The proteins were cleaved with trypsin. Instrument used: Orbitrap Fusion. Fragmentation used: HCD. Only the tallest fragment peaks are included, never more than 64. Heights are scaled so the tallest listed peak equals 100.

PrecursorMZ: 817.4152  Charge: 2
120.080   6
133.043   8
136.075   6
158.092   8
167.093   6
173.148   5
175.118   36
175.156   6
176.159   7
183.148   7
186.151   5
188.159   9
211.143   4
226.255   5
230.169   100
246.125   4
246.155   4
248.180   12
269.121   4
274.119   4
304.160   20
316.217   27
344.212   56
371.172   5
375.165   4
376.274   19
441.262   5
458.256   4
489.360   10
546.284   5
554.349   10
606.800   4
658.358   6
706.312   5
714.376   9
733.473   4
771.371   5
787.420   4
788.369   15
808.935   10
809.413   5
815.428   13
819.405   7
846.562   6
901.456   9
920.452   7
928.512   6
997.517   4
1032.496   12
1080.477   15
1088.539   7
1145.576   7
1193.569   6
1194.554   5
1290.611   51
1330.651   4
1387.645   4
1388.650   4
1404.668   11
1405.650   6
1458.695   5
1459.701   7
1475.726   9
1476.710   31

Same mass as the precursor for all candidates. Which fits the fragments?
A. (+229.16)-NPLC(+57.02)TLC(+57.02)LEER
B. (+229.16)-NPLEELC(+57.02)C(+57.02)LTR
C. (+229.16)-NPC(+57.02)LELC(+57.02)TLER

Option A. b and y ion matches: 18 for A, 8 for B and 10 for C.

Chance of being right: 0.99
Peaks accounted for:
m/z 175.118: y1
m/z 304.160: y2
m/z 546.284: y4
m/z 706.312: y5
m/z 819.405: y6
m/z 920.452: y7
m/z 1080.477: y8
m/z 1193.569: y9
m/z 1290.611: y10
m/z 344.212: b1
m/z 441.262: b2
m/z 554.349: b3
m/z 714.376: b4
m/z 815.428: b5
m/z 928.512: b6
m/z 1088.539: b7
m/z 1330.651: b9
m/z 1459.701: b10
m/z 158.092: y1-NH3
m/z 316.217: a1
m/z 183.148: int PL-CO
m/z 211.143: int PL
m/z 246.125: int LC(+57.02)-CO
m/z 274.119: int LC(+57.02)
m/z 371.172: int PLC(+57.02)
m/z 133.043: imm(C(cam))
m/z 230.169: intact tag